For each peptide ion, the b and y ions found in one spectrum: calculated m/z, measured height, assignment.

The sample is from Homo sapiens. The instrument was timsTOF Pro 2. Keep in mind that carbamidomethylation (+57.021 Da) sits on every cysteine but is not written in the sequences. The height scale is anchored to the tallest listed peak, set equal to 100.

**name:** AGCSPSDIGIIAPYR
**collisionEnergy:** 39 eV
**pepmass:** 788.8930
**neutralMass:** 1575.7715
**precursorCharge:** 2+
• 289.096 — 100 [b3]
• 376.129 — 57 [b4]
• 435.235 — 53 [y3]
• 506.272 — 85 [y4]
• 619.356 — 89 [y5]
• 675.240 — 48 [b7]
• 732.440 — 40 [y6]
• 788.324 — 68 [b8]
• 789.462 — 76 [y7]
• 902.546 — 51 [y8]
• 958.430 — 54 [b10]
• 1017.573 — 56 [y9]
• 1071.514 — 34 [b11]
• 1104.605 — 31 [y10]
• 1201.658 — 45 [y11]
• 1288.690 — 17 [y12]

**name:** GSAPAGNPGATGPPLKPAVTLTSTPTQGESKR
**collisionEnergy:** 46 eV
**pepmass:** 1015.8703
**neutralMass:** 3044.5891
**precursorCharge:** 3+
• 555.252 — 21 [b7]
• 709.326 — 66 [b9]
• 820.941 — 100 [b19^2]
• 836.947 — 81 [y16^2]
• 902.469 — 39 [y8]
• 1003.517 — 98 [y9]
• 1054.589 — 69 [y20^2]
• 1090.549 — 87 [y10]
• 1133.624 — 63 [y22^2]
• 1191.596 — 54 [y11]
• 1246.179 — 77 [y25^2]
• 1331.712 — 42 [y27^2]
• 1373.717 — 37 [b16]
• 1405.728 — 47 [y13]

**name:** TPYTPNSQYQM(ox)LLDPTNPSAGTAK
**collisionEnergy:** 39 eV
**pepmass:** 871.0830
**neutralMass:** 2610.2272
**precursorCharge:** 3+
• 362.171 — 77 [b3]
• 463.219 — 100 [b4]
• 472.246 — 99 [y10^2]
• 631.341 — 74 [y7]
• 745.384 — 76 [y8]
• 780.390 — 58 [y15^2]
• 889.405 — 55 [b8]
• 943.484 — 57 [y10]
• 1058.511 — 65 [y11]
• 1171.595 — 56 [y12]
• 1180.527 — 74 [b10]

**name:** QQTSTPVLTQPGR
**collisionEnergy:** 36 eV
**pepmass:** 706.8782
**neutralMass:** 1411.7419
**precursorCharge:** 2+
• 232.140 — 44 [y2]
• 329.193 — 34 [y3]
• 358.172 — 75 [b3]
• 457.252 — 100 [y4]
• 546.252 — 73 [b5]
• 558.299 — 33 [y5]
• 671.383 — 46 [y6]
• 742.373 — 26 [b7]
• 770.452 — 35 [y7]
• 855.457 — 22 [b8]
• 867.505 — 63 [y8]
• 956.505 — 32 [b9]
• 968.552 — 29 [y9]
• 1055.584 — 31 [y10]
• 1156.632 — 30 [y11]

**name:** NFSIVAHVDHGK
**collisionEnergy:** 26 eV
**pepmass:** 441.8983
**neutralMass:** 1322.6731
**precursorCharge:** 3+
• 341.193 — 83 [y3]
• 382.196 — 53 [y7^2]
• 456.220 — 100 [y4]
• 488.272 — 97 [y9^2]
• 492.251 — 78 [b9^2]
• 531.788 — 74 [y10^2]
• 555.289 — 79 [y5]
• 589.291 — 96 [b11^2]
• 632.340 — 6 [b6]
• 692.347 — 29 [y6]
• 763.385 — 53 [y7]
• 975.537 — 36 [y9]

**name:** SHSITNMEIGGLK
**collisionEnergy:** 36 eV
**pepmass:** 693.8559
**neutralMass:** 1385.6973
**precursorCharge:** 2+
• 225.098 — 68 [b2]
• 312.130 — 78 [b3]
• 374.240 — 47 [y4]
• 425.214 — 83 [b4]
• 487.324 — 84 [y5]
• 616.366 — 98 [y6]
• 640.305 — 70 [b6]
• 747.407 — 100 [y7]
• 771.345 — 52 [b7]
• 861.450 — 70 [y8]
• 900.388 — 24 [b8]
• 962.498 — 100 [y9]
• 1013.472 — 50 [b9]
• 1070.494 — 82 [b10]
• 1075.582 — 26 [y10]
• 1127.515 — 33 [b11]
• 1162.614 — 85 [y11]

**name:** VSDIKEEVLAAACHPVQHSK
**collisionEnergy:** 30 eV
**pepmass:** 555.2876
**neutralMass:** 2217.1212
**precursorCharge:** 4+
• 234.145 — 48 [y2]
• 371.204 — 49 [y3]
• 496.740 — 100 [y8^2]
• 507.279 — 49 [b9^2]
• 532.259 — 35 [y9^2]
• 543.314 — 34 [b5]
• 567.777 — 69 [y10^2]
• 603.296 — 90 [y11^2]
• 659.838 — 50 [y12^2]
• 672.356 — 43 [b6]
• 695.383 — 60 [y6]
• 709.372 — 42 [y13^2]
• 773.893 — 23 [y14^2]
• 801.399 — 48 [b7]
• 810.906 — 40 [b15^2]
• 832.442 — 30 [y7]
• 838.415 — 70 [y15^2]
• 900.467 — 37 [b8]
• 902.462 — 28 [y16^2]
• 992.473 — 31 [y8]
• 1063.510 — 27 [y9]
• 1084.589 — 15 [b10]
• 1134.547 — 26 [y10]

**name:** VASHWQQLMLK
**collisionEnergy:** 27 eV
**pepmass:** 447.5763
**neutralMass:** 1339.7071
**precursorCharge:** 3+
• 391.237 — 82 [y3]
• 419.204 — 71 [b7^2]
• 504.321 — 15 [y4]
• 542.292 — 43 [y8^2]
• 585.808 — 76 [y9^2]
• 621.327 — 100 [y10^2]
• 632.380 — 55 [y5]
• 760.439 — 83 [y6]
• 837.400 — 38 [b7]
• 946.518 — 37 [y7]

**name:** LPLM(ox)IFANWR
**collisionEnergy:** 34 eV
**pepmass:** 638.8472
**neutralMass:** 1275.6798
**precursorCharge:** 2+
• 471.264 — 47 [b4]
• 475.241 — 24 [y3]
• 546.278 — 38 [y4]
• 584.348 — 71 [b5]
• 693.347 — 100 [y5]
• 806.431 — 45 [y6]
• 916.496 — 23 [b8]
• 953.466 — 37 [y7]
• 1066.550 — 17 [y8]
• 1163.603 — 29 [y9]

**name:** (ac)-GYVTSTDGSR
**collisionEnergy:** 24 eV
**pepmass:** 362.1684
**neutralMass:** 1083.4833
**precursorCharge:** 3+
• 262.151 — 60 [y2]
• 362.167 — 78 [y7^2]
• 362.171 — 100 [b3]
• 535.247 — 61 [y5]
• 622.279 — 59 [y6]

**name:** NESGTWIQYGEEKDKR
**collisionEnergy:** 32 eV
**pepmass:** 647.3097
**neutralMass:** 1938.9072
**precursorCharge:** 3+
• 303.214 — 83 [y2]
• 546.336 — 100 [y4]
• 633.328 — 94 [y10^2]
• 675.378 — 69 [y5]
• 776.891 — 98 [y12^2]
• 804.421 — 90 [y6]
• 848.918 — 98 [y14^2]
• 1152.564 — 41 [y9]

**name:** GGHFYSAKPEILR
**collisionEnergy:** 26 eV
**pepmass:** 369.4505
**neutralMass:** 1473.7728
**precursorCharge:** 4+
• 288.203 — 32 [y2]
• 314.195 — 64 [y5^2]
• 399.178 — 25 [b4]
• 401.287 — 35 [y3]
• 457.277 — 5 [y8^2]
• 473.233 — 25 [b9^2]
• 530.330 — 33 [y4]
• 562.241 — 24 [b5]
• 594.296 — 9 [b11^2]
• 627.382 — 100 [y5]
• 649.273 — 39 [b6]
• 720.310 — 14 [b7]
• 755.477 — 23 [y6]
• 826.515 — 20 [y7]
• 913.547 — 28 [y8]

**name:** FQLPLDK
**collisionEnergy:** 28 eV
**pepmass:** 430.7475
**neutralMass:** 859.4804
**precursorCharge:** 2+
• 262.140 — 16 [y2]
• 276.134 — 45 [b2]
• 375.224 — 14 [y3]
• 389.218 — 14 [b3]
• 472.277 — 82 [y4]
• 585.361 — 100 [y5]
• 713.419 — 17 [y6]